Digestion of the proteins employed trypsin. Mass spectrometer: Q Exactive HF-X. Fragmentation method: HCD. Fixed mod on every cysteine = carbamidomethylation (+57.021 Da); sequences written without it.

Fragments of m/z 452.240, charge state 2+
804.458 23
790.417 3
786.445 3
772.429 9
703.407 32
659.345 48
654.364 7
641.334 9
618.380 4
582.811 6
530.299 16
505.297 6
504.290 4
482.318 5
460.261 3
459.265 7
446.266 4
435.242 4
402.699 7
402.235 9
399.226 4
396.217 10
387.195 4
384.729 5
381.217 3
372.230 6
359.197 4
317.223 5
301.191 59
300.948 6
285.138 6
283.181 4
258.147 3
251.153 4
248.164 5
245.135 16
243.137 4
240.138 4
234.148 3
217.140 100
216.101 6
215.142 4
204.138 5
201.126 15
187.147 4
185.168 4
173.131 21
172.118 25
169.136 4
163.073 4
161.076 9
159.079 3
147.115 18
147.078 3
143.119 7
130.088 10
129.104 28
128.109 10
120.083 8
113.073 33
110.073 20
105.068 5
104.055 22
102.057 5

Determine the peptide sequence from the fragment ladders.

The uncharged mass of the precursor at m/z 452.240 (2+) is 902.465 Da.

y series, read from the C-terminus, starting from water plus a proton (19.018):
y1 147.115: +128.097 = K
y2 204.138: +57.023 = G
y3 301.191: +97.053 = P
y4 372.230: +71.039 = A
y5 459.265: +87.035 = S
y6 530.299: +71.034 = A
y7 659.345: +129.046 = E
y8 772.429: +113.084 = L/I
From the last y ion to the intact peptide (MH+): 131.04 = M

matched_peptide = MIEASAPGK; calculated_mass = 902.453 Da. The mass differences alone cannot distinguish L from I.

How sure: firm
Marked peaks: 217.140 (a2), 301.191 (y3), 659.345 (y7), 129.104 (y1-H2O), 104.055 (imm. M), 147.115 (y1), 245.135 (b2), 530.299 (y6), 130.088 (y1-NH3), 772.429 (y8), 641.334 (y7-H2O), 459.265 (y5), 372.230 (y4), 102.057 (imm. E), 204.138 (y2), 283.181 (y3-H2O), 215.142 (internal-IE-CO), 243.137 (internal-IE), 159.079 (internal-AS)
Likely co-fragmented peptide: VTGTVEVAK [z=2] - 201.126 (b2), 258.147 (b3), 317.223 (y3), 359.197 (b4), 446.266 (y4), 703.407 (y7), 804.458 (y8)